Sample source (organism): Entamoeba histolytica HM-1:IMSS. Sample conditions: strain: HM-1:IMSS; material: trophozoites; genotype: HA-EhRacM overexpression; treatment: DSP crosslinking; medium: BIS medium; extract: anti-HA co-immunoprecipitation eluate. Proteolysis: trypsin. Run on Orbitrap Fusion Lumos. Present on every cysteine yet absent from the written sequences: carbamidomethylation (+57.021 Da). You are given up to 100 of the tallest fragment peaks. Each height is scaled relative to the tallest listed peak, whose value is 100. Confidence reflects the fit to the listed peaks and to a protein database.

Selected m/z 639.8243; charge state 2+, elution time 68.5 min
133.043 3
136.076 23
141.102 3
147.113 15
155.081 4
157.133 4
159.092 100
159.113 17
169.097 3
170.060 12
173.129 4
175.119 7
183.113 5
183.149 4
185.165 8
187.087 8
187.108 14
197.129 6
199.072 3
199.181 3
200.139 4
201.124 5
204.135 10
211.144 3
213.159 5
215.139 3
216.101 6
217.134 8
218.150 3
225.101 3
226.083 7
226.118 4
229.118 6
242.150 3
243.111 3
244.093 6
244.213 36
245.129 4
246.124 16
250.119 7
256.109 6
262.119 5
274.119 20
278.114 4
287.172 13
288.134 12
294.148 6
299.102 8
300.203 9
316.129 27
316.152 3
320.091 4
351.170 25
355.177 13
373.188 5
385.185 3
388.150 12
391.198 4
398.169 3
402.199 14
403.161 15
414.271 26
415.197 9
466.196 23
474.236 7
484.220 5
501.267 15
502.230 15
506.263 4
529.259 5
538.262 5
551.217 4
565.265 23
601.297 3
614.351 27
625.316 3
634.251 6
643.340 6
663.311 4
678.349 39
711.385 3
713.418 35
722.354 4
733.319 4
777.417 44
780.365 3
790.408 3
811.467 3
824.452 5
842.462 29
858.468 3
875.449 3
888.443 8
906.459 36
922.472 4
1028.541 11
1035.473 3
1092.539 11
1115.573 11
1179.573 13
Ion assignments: 147.113 is y1 +K, 294.148 is y2 +M(+15.99), 351.170 is y3 +G, 466.196 is y4 +D, 565.265 is y5 +V, 678.349 is y6 +L, 777.417 is y7 +V, 906.459 is y8 +E, 1092.539 is y9 +W, 1179.573 is y10 +S, 187.108 is b2 +VS, 373.188 is b3 +W, 502.230 is b4 +E, 601.297 is b5 +V, 287.172 is y3-64, 402.199 is y4-64, 501.267 is y5-64, 614.351 is y6-64, 713.418 is y7-64, 842.462 is y8-64, 888.443 is y8-18, 1028.541 is y9-64, 538.262 is y9-17^2, 1115.573 is y10-64, 169.097 is b2-18, 355.177 is b3-18, 484.220 is b4-18, 159.113 is a2, 474.236 is a4, 320.091 is int DGM(+15.99), 403.161 is int SWE, 415.197 is int WEV, 159.092 is W immonium
Candidates, best first:
1. VSWEVLVDGM(+15.99)K	secure, 99%
Chemical formula: C57H91N13O18S
Calculated monoisotopic mass: 1277.6326 Da
Precursor mass error: +1.2 ppm
Matched intensity: 57%
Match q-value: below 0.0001
Taxon: Entamoeba histolytica
Observed mass: 1277.634 Da